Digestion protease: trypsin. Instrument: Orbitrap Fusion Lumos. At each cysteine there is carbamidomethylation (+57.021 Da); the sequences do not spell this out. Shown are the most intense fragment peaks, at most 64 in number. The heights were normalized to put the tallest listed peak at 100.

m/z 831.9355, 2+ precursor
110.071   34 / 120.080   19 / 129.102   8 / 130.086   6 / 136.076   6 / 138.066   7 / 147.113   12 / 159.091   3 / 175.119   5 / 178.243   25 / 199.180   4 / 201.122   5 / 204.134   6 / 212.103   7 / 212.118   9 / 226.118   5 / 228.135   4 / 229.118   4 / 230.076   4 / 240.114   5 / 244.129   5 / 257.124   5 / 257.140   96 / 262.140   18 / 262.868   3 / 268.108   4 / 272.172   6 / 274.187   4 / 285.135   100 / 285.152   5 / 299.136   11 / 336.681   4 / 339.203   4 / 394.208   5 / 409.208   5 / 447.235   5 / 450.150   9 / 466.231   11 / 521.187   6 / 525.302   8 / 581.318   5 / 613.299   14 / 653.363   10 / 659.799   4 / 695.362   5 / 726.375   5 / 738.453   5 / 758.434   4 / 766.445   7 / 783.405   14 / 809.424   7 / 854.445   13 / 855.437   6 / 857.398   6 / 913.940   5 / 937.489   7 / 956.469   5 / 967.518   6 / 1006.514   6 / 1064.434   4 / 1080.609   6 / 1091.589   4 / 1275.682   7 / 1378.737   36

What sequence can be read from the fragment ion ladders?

Converting the precursor at m/z 831.9355 (2+) to neutral mass gives 1661.856 Da.

Reading from the C-terminal end, the y series starts at water plus a proton (19.018):
y1 147.113: +128.095 = K
y2 262.140: +115.027 = D
y3 409.208: +147.068 = F
y4 466.231: +57.023 = G
y5 613.299: +147.068 = F
y6 726.375: +113.076 = L/I
y7 783.405: +57.030 = G
y8 854.445: +71.040 = A
y9 967.518: +113.073 = L/I
y10 1080.609: +113.091 = L/I
y 1378.737: +298.128 = a gap, left open
Mass difference, last y ion to MH+: 284.13 = tentatively F + H, order unknown

b ions in order from the N-terminus, measured from a proton (1.007):
b2 285.135: +284.128 = tentatively F + H, order unknown
b 809.424: +524.289 = a gap, left open
b 937.489: +128.065 = tentatively Q, or A + G, order unknown

Result: (284.128 Da)(298.128 Da)LLAGLFGFDK, incomplete where a mass is shown. I and L are not distinguished.

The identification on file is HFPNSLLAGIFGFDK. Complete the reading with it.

- HF: calculated 284.127, observed 284.128
- PNS: calculated 298.128, observed 298.128
The whole peptide comes to 1661.857 Da, against 1661.856 measured.

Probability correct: 99%
Explained peaks: 110.07 immonium H, 120.08 immonium F, 129.10 y1-H2O, 130.09 y1-NH3, 147.11 y1, 201.12 internal SL, 212.10 internal PN, 244.13 y2-H2O, 257.14 a2, 262.14 y2, 285.14 b2, 299.14 internal PNS, 409.21 y3, 466.23 y4, 525.30 internal PNSLL, 613.30 y5, 726.38 y6, 783.41 y7, 809.42 b7, 854.45 y8, 937.49 b9, 967.52 y9, 1080.61 y10, 1378.74 y13